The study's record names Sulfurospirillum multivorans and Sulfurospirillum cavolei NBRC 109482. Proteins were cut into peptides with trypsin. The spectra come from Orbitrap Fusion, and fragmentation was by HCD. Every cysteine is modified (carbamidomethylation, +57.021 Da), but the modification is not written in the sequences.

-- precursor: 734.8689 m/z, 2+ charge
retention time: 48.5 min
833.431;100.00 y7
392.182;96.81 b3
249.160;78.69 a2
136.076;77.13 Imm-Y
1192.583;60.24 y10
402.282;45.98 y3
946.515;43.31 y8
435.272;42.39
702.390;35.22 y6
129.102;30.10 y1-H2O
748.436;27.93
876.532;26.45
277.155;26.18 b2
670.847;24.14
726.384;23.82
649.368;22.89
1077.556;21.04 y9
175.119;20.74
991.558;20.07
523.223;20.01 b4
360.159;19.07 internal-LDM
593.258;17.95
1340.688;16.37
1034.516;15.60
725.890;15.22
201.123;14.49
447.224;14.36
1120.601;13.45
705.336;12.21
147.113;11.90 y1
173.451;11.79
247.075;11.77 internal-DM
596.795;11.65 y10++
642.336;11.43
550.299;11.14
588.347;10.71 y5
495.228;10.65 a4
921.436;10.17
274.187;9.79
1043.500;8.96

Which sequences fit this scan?
1. YLDMIMNADVRK [99%]

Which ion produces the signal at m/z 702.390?
Peak m/z 702.390 -> y6: the last 6 residues (NADVRK), charge 1+.

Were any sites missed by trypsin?
n = 1; after R11.